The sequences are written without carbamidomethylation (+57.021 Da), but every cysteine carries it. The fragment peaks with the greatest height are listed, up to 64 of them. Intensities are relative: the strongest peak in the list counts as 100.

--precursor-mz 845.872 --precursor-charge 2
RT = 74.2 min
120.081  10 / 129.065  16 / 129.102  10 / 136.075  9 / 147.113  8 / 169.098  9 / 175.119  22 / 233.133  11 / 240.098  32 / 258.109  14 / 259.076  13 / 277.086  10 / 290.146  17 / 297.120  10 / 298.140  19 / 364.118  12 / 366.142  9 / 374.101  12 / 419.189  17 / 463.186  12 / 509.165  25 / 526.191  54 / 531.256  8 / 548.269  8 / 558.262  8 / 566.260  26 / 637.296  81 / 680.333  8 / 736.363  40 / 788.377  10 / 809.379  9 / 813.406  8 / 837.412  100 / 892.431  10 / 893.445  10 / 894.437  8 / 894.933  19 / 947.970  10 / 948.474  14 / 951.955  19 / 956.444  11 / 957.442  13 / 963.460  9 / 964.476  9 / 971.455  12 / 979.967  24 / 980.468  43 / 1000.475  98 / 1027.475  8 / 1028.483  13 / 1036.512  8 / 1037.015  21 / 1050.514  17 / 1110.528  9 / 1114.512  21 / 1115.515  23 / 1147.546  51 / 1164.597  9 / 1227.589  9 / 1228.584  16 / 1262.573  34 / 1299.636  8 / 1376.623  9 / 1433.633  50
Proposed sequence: EQGNDFYTVAFEDR
Est. probability: 0.99
Other contenders: n/a
Mods: none
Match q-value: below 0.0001
Source protein: Uncharacterized protein (KIW84_040967, A0A9D4XBI3)
Species: Pisum sativum
Precursor neutral mass: 1689.729 Da
Order not shown by the fragments: E1-Q2
What each peak is: 120.081 F immonium | 136.075 Y immonium | 175.119 y1 | 240.098 b2-H2O | 258.109 b2 | 290.146 y2 | 297.120 b3-H2O | 419.189 y3 | 526.191 b5-H2O | 566.260 y4 | 637.296 y5 | 736.363 y6 | 837.412 y7 | 1000.475 y8 | 1147.546 y9 | 1262.573 y10 | 1376.623 y11 | 1433.633 y12
Probable second peptide in the scan: VSEM[Oxidation]LGNVNTSSALSAFEKM[Oxidation]EEK/3 at m/z 845.06, with 147.113 y1 | 463.186 b4 | 680.333 y5 | 956.444 y7 | 1027.475 y8 | 1114.512 y9 | 1227.589 y10

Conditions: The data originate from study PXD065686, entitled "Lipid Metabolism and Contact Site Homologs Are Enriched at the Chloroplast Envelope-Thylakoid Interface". The material is from Lathyrus oleraceus. Recorded for this sample: material: chloroplast membrane fraction; extract: sucrose gradient membrane fraction, in-gel tryptic digest. The digestion used trypsin. Measured on Orbitrap Eclipse.